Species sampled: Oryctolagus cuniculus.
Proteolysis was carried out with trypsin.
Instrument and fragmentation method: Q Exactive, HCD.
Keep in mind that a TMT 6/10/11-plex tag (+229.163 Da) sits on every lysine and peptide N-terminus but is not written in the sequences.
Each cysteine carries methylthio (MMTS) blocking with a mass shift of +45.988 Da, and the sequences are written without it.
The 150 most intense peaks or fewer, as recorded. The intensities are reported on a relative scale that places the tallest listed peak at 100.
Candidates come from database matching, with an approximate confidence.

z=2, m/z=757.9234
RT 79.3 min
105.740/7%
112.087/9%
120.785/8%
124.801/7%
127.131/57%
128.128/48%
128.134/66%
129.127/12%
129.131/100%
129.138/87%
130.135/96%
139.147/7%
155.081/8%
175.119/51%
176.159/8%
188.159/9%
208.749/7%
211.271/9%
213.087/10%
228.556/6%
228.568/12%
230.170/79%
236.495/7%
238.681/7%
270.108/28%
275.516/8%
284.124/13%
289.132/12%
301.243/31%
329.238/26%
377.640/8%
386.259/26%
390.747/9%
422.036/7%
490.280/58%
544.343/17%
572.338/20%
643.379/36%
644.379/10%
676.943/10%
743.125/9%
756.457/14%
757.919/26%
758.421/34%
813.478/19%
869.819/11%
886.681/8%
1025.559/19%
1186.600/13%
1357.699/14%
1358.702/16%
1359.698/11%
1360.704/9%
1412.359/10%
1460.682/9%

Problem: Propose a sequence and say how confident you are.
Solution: VGWALGPDALMR
Estimated probability: 99%

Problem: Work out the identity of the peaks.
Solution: {"112.087": "immonium R-NH3", "127.131": "tag reporter", "128.128": "tag reporter", "128.134": "tag reporter", "129.127": "tag reporter", "129.131": "tag reporter", "129.138": "tag reporter", "130.135": "tag reporter", "155.081": "internal-GP", "175.119": "y1", "213.087": "internal-PD", "230.170": "cleaved tag", "270.108": "internal-GPD", "284.124": "internal-PDA", "289.132": "y2-NH3", "301.243": "a1", "329.238": "b1", "386.259": "b2", "490.280": "y4", "544.343": "a3", "572.338": "b3", "643.379": "b4", "644.379": "b4 13C", "757.919": "prec++", "758.421": "prec++ 13C", "813.478": "b6", "1025.559": "b8", "1186.600": "y11"}

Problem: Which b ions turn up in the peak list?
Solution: b1, b2, b3, b4, b6 and b8.

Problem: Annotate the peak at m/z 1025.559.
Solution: You are looking at b8 at m/z 1025.559, which corresponds to the first 8 residues (VGWALGPD), charge 1+.

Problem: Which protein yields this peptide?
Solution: Kynurenine--oxoglutarate transaminase 1 (KYAT1, A0A5F9CE90), residues 495 to 506.